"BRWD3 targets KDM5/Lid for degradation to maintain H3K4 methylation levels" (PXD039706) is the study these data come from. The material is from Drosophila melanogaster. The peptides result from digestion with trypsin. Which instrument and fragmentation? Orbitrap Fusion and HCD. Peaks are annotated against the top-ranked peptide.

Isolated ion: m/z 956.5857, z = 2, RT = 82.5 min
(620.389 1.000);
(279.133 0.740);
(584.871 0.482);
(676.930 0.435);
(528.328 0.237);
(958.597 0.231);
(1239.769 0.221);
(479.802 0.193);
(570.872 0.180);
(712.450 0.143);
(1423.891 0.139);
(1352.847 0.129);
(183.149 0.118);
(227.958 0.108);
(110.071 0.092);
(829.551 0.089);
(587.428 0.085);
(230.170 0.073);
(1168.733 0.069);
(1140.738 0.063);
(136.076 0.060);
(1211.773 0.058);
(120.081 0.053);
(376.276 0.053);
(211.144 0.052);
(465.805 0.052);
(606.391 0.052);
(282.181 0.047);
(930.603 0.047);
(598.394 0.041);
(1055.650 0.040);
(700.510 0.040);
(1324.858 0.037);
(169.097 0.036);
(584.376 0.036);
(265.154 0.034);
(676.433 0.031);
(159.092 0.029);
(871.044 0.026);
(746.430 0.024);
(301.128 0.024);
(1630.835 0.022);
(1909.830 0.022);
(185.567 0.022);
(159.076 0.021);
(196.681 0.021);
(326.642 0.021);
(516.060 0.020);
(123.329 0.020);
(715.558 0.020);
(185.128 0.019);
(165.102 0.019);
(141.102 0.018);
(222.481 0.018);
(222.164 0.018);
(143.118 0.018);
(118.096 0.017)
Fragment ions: 136.076 imm Y; 141.102 AP-CO internal; 169.097 AP internal; 183.149 PI-CO internal; 185.128 IA internal; 211.144 PI internal; 230.170 tag ion; 279.133 y2; 282.181 PIA internal; 584.871 b6(2+); 587.428 b1; 620.389 b7(2+); 676.930 b8(2+); 700.510 b2; 712.450 b9(2+); 829.551 b3; 930.603 a4; 958.597 b4; 1055.650 b5; 1140.738 a6; 1168.733 b6; 1211.773 a7; 1239.769 b7; 1324.858 a8; 1352.847 b8; 1423.891 b9
Putative peptide: (+229.16)-K(+229.16)LEEPIALAPIPY (99%)
Modified residues: a TMT 6/10/11-plex tag on the N-terminus and a TMT 6/10/11-plex tag on K1
Chemical formula: C86[13C]8H152N16[15N]2O23
Monoisotopic mass: 1911.1487 Da
Precursor mass error: +4.3 ppm
Explained intensity: 74%
Protein match: Large ribosomal subunit protein eL21 (RpL21, Q9V9M7)
Protein's organism: Drosophila melanogaster
Measured neutral mass: 1911.157 Da
Peptide ends: one end was not made by the enzyme